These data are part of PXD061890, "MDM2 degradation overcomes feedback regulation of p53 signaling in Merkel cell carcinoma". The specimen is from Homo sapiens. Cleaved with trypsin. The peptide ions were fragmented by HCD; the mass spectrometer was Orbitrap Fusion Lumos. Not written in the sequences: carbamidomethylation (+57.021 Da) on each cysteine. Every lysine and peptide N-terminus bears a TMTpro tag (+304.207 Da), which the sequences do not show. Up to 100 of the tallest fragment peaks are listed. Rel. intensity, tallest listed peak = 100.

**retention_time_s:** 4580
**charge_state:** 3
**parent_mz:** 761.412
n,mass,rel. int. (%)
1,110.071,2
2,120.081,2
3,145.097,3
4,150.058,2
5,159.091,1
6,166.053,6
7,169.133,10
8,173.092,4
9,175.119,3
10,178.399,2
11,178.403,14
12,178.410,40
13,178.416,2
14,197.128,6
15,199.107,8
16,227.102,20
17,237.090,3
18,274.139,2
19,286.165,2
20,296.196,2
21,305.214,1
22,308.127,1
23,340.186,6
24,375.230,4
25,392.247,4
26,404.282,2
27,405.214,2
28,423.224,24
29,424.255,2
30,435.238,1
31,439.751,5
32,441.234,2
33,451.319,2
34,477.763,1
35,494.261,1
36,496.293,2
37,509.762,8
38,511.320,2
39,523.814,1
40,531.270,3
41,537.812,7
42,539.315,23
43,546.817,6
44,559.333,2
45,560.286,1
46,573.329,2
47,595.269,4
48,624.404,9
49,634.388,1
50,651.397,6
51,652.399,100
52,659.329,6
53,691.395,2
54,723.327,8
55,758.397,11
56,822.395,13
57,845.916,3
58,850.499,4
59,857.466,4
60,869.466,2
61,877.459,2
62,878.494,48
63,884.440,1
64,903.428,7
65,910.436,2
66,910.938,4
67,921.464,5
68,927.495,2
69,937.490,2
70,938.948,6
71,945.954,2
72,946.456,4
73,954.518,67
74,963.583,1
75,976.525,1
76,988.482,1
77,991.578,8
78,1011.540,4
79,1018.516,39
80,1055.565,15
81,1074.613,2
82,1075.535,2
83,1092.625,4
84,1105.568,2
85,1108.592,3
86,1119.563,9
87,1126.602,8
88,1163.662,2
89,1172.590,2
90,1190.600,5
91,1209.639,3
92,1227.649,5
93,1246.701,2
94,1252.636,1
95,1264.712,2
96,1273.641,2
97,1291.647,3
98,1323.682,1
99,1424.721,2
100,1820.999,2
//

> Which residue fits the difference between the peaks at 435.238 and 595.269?
Difference 160.031, in line with cysteine (C) with carbamidomethylation (residue mass 160.031).

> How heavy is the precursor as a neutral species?
2281.214 Da = 3 × (m/z − 1.00728).

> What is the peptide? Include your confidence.
  SFLPELTATPVVQCM[+15.9949]LR: 99%

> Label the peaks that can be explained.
{"immonium F": 120.081, "int TA-CO": 145.097, "int PV-CO": 169.133, "int TA": 173.092, "y1": 175.119, "int PV": 197.128, "int TP": 199.107, "int PE": 227.102, "int TAT": 274.139, "int PVV": 296.196, "cleaved tag": 305.214, "int LPE": 340.186, "b1": 392.247, "int PVVQ": 424.255, "y3": 435.238, "int PELT": 441.234, "y8-CH4SO²⁺": 477.763, "y8²⁺": 509.762, "a2": 511.320, "y4-CH4SO": 531.270, "b2": 539.315, "y9²⁺": 560.286, "y4": 595.269, "a3": 624.404, "b3-H2O": 634.388, "b3": 652.399, "y5-CH4SO": 659.329, "y5": 723.327, "y6-CH4SO": 758.397, "y6": 822.395, "a5": 850.499, "y7-CH4SO": 857.466, "b5": 878.494, "y7": 921.464, "y8-CH4SO": 954.518, "a6": 963.583, "b6": 991.578, "y8": 1018.516, "y9-CH4SO": 1055.565, "b7-H2O": 1074.613, "b7": 1092.625, "y9": 1119.563, "y10-CH4SO": 1126.602, "b8": 1163.662, "y10-H2O": 1172.590, "y10": 1190.600, "y11-CH4SO": 1227.649, "b9-H2O": 1246.701, "b9": 1264.712, "y11-H2O": 1273.641, "y11": 1291.647}